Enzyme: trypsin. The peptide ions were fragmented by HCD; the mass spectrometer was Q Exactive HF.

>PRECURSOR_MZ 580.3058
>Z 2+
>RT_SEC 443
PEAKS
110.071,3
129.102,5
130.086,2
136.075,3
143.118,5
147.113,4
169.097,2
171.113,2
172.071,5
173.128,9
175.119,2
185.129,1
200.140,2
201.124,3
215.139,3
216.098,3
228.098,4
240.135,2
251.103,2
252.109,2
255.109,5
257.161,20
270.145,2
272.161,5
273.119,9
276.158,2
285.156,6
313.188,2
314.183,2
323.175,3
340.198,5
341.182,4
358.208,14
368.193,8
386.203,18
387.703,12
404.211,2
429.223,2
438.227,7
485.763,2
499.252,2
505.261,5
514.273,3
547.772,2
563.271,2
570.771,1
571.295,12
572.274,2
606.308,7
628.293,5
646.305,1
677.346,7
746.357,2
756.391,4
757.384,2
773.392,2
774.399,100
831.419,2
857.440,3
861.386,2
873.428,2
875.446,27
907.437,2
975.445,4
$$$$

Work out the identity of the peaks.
{"y1-H2O": 129.102, "y1-NH3": 130.086, "internal-GL-CO": 143.118, "y1": 147.113, "internal-PA": 169.097, "internal-GL": 171.113, "b3": 172.071, "internal-LT": 215.139, "a4": 257.161, "internal-TPA": 270.145, "internal-GLT": 272.161, "y2": 276.158, "b4": 285.156, "a5": 358.208, "b5-H2O": 368.193, "b5": 386.203, "y7(2+)": 387.703, "y3": 404.211, "y8-H2O(2+)": 429.223, "y8(2+)": 438.227, "y9-H2O(2+)": 485.763, "internal-PATTQ": 499.252, "y4": 505.261, "y10-H2O(2+)": 514.273, "p-H2O(2+)": 571.295, "y5": 606.308, "internal-PATTQE": 628.293, "y6": 677.346, "b9": 756.391, "y7": 774.399, "y8-H2O": 857.440, "y8": 875.446}

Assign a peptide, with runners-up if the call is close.
  GGGLTPATTQEK	strong

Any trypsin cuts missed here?
No missed cleavages.

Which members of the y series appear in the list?
y1, y2, y3, y4, y5, y6, y7 and y8.

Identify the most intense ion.
Ion y7 is the peak at m/z 774.399: the last 7 residues (PATTQEK), charge 1+.

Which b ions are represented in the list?
b3, b4, b5 and b9.